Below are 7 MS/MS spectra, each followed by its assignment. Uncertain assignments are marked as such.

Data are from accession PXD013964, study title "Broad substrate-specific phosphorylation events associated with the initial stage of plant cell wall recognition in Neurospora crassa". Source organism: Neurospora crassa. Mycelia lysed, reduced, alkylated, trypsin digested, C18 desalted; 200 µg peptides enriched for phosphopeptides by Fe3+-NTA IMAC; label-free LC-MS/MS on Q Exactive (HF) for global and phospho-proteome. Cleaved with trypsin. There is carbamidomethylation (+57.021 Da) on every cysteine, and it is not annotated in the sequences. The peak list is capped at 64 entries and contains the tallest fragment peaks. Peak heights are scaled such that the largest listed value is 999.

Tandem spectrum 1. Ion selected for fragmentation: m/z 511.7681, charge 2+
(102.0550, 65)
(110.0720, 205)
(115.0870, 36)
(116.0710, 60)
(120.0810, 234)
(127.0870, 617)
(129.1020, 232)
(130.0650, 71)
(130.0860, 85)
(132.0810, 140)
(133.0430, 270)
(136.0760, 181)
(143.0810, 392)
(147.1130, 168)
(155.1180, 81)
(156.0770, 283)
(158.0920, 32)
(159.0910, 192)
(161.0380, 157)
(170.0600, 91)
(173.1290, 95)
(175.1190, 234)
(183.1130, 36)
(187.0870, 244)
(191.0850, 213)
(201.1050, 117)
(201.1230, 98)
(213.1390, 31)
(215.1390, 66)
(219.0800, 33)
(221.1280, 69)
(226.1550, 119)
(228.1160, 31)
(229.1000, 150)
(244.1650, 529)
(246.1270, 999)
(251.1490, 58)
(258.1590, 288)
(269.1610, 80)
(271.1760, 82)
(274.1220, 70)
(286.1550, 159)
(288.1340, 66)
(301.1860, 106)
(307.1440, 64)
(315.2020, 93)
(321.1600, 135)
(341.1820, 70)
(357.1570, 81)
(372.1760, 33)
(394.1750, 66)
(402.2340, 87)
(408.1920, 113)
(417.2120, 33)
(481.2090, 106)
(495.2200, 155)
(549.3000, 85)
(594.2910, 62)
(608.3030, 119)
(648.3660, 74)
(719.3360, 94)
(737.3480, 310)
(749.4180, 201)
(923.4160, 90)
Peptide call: CITVFSAPK
Match confidence: 99%
PTMs: only the fixed ones
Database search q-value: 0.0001
Protein: Serine/threonine-protein phosphatase (ppt-1, Q1K4R9)
Observed mass: 1021.522 Da
Fragment annotation: 120.0810: F immonium | 129.1020: y1-H2O+ | 130.0860: y1-NH3+ | 133.0430: a1+ | 147.1130: y1+ | 226.1550: y2-H2O+ | 244.1650: y2+ | 246.1270: a2+ | 274.1220: b2+ | 315.2020: y3+ | 357.1570: b3-H2O+ | 402.2340: y4+ | 549.3000: y5+ | 648.3660: y6+ | 749.4180: y7+

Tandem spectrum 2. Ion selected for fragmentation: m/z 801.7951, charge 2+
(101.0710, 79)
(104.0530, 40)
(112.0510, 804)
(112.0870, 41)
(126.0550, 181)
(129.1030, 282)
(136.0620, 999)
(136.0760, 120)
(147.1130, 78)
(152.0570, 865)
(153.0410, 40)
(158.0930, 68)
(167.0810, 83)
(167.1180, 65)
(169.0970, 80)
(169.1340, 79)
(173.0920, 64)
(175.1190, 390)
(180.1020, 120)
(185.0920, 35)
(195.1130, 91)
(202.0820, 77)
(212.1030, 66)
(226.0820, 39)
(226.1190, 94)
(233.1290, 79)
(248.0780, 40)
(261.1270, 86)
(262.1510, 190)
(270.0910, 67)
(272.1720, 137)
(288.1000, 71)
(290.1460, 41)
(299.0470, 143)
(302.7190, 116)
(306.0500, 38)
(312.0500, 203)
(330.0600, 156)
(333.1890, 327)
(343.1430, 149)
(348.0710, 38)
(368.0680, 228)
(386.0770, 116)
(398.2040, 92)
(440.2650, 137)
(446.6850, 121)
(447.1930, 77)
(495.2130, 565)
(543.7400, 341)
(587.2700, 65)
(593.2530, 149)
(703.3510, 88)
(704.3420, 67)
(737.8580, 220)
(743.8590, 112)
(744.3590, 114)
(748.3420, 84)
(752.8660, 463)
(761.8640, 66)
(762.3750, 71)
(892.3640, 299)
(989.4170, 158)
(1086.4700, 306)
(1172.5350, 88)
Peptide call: S(+79.97)MSMPPPSDSSEDR
Match confidence: 90%
Alternative assignments: SMS(+79.97)MPPPSDSSEDR 10%
PTMs: phosphorylation on S1
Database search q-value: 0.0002
Protein: Uncharacterized protein (NCU03433, Q1K5B8)
Observed mass: 1601.576 Da
Fragment annotation (first sequence): 104.0530: M immonium | 112.0870: R-NH3 immonium | 158.0930: y1-NH3+ | 175.1190: y1+ | 288.1000: b3-H3PO4+ | 290.1460: y2+ | 299.0470: b2+ | 368.0680: b3-H2O+ | 386.0770: b3+ | 446.6850: y8++ | 495.2130: y9++ | 543.7400: y10++ | 593.2530: y5+ | 892.3640: y8+ | 989.4170: y9+ | 1086.4700: y10+

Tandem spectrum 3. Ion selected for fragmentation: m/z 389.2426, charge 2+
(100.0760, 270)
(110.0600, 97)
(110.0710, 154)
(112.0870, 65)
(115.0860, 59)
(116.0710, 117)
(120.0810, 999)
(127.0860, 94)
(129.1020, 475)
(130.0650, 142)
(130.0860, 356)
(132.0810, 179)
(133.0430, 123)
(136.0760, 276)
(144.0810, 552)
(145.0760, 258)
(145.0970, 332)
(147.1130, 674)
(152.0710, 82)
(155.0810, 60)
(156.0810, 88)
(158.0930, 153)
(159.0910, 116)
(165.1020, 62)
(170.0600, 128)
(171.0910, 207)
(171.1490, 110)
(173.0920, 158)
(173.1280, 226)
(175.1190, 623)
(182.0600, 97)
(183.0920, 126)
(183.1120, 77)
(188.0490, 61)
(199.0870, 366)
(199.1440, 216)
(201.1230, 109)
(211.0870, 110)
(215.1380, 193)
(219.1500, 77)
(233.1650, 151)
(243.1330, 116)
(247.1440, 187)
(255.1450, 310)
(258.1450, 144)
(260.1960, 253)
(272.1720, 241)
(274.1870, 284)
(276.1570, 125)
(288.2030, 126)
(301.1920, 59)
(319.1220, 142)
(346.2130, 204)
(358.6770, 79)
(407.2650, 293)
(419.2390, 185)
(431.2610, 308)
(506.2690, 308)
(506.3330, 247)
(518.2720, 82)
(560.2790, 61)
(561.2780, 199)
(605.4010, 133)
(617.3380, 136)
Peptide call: ATVVFIK
Match confidence: 90%
PTMs: none
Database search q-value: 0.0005
Protein: Replication protein A subunit (rpa-1, Q1K7R9)
Observed mass: 776.471 Da
Fragment annotation: 120.0810: F immonium | 129.1020: y1-H2O+ | 130.0860: y1-NH3+ | 145.0970: a2+ | 147.1130: y1+ | 155.0810: b2-H2O+ | 173.0920: b2+ | 260.1960: y2+ | 346.2130: internal VVF | 407.2650: y3+ | 506.3330: y4+ | 605.4010: y5+

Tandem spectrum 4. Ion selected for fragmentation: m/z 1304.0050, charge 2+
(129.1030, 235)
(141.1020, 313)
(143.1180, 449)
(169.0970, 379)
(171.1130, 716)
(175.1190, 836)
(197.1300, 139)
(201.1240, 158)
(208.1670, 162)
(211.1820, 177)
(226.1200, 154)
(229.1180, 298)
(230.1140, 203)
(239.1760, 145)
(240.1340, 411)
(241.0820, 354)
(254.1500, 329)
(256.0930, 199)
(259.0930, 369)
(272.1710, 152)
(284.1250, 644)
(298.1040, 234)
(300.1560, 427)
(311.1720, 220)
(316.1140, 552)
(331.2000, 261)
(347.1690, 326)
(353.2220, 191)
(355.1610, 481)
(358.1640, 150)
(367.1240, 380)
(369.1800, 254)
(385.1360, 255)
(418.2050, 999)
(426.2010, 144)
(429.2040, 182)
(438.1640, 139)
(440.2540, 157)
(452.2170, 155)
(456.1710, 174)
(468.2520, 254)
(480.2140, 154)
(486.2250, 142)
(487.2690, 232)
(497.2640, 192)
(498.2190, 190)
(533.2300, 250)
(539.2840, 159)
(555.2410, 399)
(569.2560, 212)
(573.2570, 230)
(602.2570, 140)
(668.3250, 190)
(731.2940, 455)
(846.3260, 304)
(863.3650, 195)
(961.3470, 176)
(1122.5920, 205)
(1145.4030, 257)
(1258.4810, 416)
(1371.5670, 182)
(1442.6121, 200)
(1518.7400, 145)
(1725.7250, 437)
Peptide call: AVEEGSLPADALLS(+79.97)DDDES(+79.97)DAGDR
Match confidence: 98%
PTMs: phosphorylation on S14 and phosphorylation on S19
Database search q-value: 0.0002
Protein: Membrane protein TMS1 (NCU07986, Q7SAQ3)
Observed mass: 2605.995 Da
Fragment annotation: 143.1180: a2+ | 171.1130: b2+ | 175.1190: y1+ | 284.1250: internal PAD | 298.1040: internal EEG-H2O | 300.1560: b3+ | 316.1140: internal EEG | 347.1690: y3+ | 355.1610: internal PADA | 358.1640: internal VEE | 418.2050: y4+ | 429.2040: b4+ | 486.2250: b5+ | 533.2300: y5+ | 555.2410: b6-H2O+ | 573.2570: b6+ | 602.2570: y6-H3PO4+ | 668.3250: b7-H2O+ | 731.2940: y7-H3PO4+ | 846.3260: y8-H3PO4+ | 961.3470: y17++

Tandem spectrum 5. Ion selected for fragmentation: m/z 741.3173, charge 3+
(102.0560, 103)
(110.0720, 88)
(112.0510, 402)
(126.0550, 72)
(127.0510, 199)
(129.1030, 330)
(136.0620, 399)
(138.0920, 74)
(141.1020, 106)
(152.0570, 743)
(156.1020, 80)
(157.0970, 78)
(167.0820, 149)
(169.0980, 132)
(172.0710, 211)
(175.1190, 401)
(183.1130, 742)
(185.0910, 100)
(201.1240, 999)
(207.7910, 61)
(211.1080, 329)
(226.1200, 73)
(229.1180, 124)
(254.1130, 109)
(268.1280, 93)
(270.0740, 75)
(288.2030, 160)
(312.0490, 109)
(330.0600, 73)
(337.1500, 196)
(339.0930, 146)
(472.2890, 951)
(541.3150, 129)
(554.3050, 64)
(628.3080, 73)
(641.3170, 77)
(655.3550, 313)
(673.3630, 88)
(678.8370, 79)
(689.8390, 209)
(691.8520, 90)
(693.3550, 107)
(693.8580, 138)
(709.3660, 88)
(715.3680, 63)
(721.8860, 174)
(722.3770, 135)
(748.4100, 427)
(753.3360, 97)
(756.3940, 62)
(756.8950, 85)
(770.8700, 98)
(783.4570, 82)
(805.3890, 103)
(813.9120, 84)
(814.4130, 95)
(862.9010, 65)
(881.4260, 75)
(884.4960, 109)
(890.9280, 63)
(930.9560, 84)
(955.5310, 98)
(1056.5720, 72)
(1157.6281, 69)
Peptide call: EVGNDS(+79.97)PSTTTATKNS(+79.97)PSLR
Match confidence: 99%
PTMs: phosphorylation on S6 and phosphorylation on S16
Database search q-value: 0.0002
Protein: White collar 1 protein (wc-1, Q01371)
Observed mass: 2220.930 Da
Fragment annotation: 102.0560: a1+ | 129.1030: internal VG-CO | 157.0970: internal VG | 167.0820: internal PS-H2O | 172.0710: internal GN | 175.1190: y1+ | 185.0910: internal PS | 201.1240: a2+ | 211.1080: b2-H2O+ | 229.1180: b2+ | 268.1280: b3-H2O+ | 288.2030: y2+ | 472.2890: y4+ | 541.3150: y5-H3PO4+ | 628.3080: y11++ | 655.3550: y6-H3PO4+ | 673.3630: y13-H3PO4++ | 678.8370: y12++ | 721.8860: y14-H3PO4++ | 753.3360: y6+ | 770.8700: y14++ | 783.4570: y7-H3PO4+ | 805.3890: y15-H3PO4++ | 862.9010: y16-H3PO4++ | 881.4260: y7+ | 884.4960: y8-H3PO4+ | 955.5310: y9-H3PO4+ | 1056.5720: y10-H3PO4+ | 1157.6281: y11-H3PO4+

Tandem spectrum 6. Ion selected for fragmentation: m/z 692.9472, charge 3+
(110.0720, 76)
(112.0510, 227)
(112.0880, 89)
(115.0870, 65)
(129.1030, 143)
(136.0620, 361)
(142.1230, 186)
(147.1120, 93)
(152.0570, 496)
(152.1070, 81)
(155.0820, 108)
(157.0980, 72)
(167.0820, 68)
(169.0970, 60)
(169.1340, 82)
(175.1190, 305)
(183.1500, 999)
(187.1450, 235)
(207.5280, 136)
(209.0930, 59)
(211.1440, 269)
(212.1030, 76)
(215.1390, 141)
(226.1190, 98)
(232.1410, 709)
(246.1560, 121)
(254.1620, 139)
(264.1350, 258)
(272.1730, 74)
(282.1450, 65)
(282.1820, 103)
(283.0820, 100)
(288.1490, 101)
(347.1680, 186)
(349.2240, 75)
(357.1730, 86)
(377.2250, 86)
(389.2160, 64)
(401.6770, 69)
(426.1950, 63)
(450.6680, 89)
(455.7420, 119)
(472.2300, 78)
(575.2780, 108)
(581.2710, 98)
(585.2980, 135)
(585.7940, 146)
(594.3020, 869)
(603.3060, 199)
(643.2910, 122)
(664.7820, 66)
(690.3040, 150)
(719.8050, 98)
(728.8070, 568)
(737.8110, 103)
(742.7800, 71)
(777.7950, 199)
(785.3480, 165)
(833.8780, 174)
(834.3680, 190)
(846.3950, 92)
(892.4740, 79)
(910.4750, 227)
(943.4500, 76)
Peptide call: LTPIAGS(+79.97)EVNDDRS(+79.97)DDGR
Match confidence: 75%
Alternative assignments: LT(+79.97)PIAGSEVNDDRS(+79.97)DDGR 10%
Protein: non-specific serine/threonine protein kinase (stk-38, Q7SBC1)
Observed mass: 2075.820 Da
Fragment annotation (first sequence): 112.0880: R-NH3 immonium | 175.1190: y1+ | 187.1450: a2+ | 215.1390: b2+ | 232.1410: y2+ | 347.1680: y3+ | 401.6770: y7-H3PO4++ | 450.6680: y7++ | 777.7950: y14-H3PO4++

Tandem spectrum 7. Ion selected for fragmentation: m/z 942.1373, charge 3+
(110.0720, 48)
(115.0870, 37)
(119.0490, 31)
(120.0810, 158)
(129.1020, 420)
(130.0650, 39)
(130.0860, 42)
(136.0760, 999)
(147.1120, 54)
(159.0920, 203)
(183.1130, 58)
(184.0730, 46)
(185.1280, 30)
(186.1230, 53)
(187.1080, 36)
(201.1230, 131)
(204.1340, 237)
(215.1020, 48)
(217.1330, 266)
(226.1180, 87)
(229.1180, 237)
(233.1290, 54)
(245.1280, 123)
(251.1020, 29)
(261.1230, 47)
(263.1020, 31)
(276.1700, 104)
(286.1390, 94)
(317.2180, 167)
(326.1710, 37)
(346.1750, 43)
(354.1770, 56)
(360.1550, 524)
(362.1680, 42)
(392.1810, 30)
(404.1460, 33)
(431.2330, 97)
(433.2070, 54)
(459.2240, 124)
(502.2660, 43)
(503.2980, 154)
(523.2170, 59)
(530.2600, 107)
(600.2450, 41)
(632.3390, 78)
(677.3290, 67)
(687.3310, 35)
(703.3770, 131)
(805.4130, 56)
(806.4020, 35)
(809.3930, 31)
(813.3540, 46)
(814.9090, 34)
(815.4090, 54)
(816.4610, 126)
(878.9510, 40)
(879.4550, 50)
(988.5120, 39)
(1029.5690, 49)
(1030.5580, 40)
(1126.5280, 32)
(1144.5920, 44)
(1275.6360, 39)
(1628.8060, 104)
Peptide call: LDYPFDVAFKPQQMDNVLAEWLGK
Match confidence: 99%
PTMs: none
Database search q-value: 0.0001
Protein: 2,3-bisphosphoglycerate-independent phosphoglycerate mutase (emp-6, Q7S5B2)
Observed mass: 2823.390 Da
Fragment annotation: 120.0810: F immonium | 129.1020: y1-H2O+ | 130.0860: y1-NH3+ | 136.0760: Y immonium | 147.1120: y1+ | 159.0920: W immonium | 185.1280: internal LA | 186.1230: y2-H2O+ | 187.1080: y2-NH3+ | 201.1230: a2+ | 204.1340: y2+ | 215.1020: internal DV | 217.1330: internal PF-CO | 226.1180: internal PQ | 229.1180: b2+ | 233.1290: internal YP-CO | 245.1280: internal PF | 261.1230: internal YP | 263.1020: internal FD | 276.1700: internal FK | 286.1390: internal DVA | 317.2180: y3+ | 354.1770: internal PQQ | 360.1550: internal PFD | 362.1680: internal FDV | 392.1810: b3+ | 433.2070: internal FDVA | 459.2240: internal PFDV | 503.2980: y4+ | 523.2170: internal DYPF | 530.2600: internal PFDVA | 600.2450: internal PQQMD | 632.3390: y5+ | 677.3290: internal PFDVAF | 703.3770: y6+ | 806.4020: y14-NH3++ | 814.9090: y14++ | 815.4090: y14++ isotope | 816.4610: y7+ | 878.9510: y15++ | 879.4550: y15++ isotope | 1029.5690: y9+ | 1144.5920: y10+ | 1275.6360: y11+ | 1628.8060: y14+